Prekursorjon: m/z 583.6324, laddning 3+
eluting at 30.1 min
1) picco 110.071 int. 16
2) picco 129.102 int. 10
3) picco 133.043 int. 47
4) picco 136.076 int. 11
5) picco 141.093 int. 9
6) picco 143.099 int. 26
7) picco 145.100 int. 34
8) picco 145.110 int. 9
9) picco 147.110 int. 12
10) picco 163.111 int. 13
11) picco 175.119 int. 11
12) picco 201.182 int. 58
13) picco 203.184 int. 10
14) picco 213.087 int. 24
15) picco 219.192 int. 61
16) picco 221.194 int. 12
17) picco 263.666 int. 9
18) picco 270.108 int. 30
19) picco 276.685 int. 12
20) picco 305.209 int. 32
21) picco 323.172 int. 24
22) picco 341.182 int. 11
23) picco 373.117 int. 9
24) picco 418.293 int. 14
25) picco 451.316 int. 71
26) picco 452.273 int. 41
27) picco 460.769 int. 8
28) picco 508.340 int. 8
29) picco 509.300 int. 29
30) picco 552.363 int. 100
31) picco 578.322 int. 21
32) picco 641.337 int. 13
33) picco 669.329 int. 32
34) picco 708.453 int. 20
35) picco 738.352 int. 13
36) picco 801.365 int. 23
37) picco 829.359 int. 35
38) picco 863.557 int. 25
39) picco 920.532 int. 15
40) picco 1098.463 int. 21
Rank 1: [+304.2054]-FGC[+57.0215]C[+57.0215]PDGVTK[+304.2054]
ID confidence: almost certain, 99%
Modified residues: an iTRAQ 8-plex tag on the N-terminus, carbamidomethylation on C3, carbamidomethylation on C4 and an iTRAQ 8-plex tag on K10
Intensity explained: 53%
Backbone bonds with an ion: 7 of 9
Protein: Lacunin (C7M84_016398, A0A423SN99)
Species: Penaeus vannamei
Precursor neutral mass: 1747.875 Da
Stretches of unproven order: F1-G2, P5-D6
Identified fragments: y2 552.363; y1 451.316; Imm-C(cam) 133.043; b4 829.359; intact tag 305.209; b3 669.329; internal-PDG 270.108; b2 509.300; internal-PD 213.087; a4 801.365; b7 1098.463; y4 708.453; y6 920.532; a3 641.337; y2 2+ 276.685; internal-C[+57.0215]PD 373.117; y6 2+ 460.769

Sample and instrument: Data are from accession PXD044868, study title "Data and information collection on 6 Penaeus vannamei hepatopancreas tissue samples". The sample was prepared from Penaeus vannamei. Recorded for this sample: material: hepatopancreas; treatment: white spot syndrome virus infection; time: 12 h post infection. Digestion of the proteins employed trypsin. Instrument of acquisition: Q Exactive HF.